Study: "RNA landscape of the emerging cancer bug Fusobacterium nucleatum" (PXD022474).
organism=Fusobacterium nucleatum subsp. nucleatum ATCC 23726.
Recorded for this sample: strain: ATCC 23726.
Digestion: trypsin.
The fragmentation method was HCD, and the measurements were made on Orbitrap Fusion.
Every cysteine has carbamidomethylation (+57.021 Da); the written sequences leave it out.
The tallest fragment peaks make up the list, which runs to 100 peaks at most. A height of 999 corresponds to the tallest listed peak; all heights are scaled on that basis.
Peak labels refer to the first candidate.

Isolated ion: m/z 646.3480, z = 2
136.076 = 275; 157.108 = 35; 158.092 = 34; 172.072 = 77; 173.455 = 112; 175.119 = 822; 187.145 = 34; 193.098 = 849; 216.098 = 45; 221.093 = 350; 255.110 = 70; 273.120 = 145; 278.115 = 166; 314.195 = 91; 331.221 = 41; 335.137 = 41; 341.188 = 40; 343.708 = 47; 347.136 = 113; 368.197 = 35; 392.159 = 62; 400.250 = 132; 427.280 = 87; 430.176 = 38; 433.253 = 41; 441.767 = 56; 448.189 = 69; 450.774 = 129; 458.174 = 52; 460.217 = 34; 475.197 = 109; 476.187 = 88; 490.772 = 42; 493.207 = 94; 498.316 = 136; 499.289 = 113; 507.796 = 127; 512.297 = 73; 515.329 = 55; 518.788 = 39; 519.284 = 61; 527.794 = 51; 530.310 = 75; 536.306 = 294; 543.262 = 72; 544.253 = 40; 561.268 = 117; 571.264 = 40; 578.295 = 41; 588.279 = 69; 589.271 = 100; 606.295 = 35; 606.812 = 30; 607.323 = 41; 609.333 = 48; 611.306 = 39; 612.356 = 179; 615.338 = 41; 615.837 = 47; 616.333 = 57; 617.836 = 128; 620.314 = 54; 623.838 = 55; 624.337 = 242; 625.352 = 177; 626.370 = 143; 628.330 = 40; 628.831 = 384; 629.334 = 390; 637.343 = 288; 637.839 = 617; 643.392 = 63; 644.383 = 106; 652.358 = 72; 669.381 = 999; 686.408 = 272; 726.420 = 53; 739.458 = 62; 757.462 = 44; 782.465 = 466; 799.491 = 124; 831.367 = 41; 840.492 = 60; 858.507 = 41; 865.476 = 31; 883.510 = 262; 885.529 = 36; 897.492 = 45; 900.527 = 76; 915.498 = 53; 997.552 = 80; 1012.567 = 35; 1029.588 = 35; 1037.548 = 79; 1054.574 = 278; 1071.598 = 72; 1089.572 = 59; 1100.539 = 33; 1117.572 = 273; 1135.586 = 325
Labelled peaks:
y1	175.12
y2	331.22
y6	686.41
y6++	343.71
y7	799.49
y7++	400.25
y8++	450.77
y9++	507.80
y10	1071.60
y10++	536.31
y11++	617.84
b2	221.09
b3	278.12
b4	392.16
b5	493.21
b6	606.30
b11	1117.57
y1-H2O	157.11
y1-NH3	158.09
y2-NH3	314.20
y3-NH3	427.28
y4-NH3	498.32
y5-NH3	612.36
y6-NH3	669.38
y7-NH3	782.47
y8-NH3	883.51
y8-H2O++	441.77
y9-NH3	997.55
y10-NH3	1054.57
y10-NH3++	527.79
b5-H2O	475.20
b6-H2O	588.28
b6-NH3	589.27
b9-NH3	831.37
b11-NH3	1100.54
a2	193.10
a6	578.30
precursor-H2O++	637.34
precursor-NH3++	637.84
internal GN	172.07
internal NT	216.10
internal GNT-H2O	255.11
internal GNT	273.12
internal YGN	335.14
immonium Y	136.08
Best match: GYGNTLGNALRR (confident)
PTMs: none | Chemical formula: C54H90N20O17 | Monoisotopic mass: 1290.6793 Da | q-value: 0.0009 | Organism: Fusobacterium nucleatum | Precursor neutral mass: 1290.681 Da | Order not shown by the fragments: G7-L10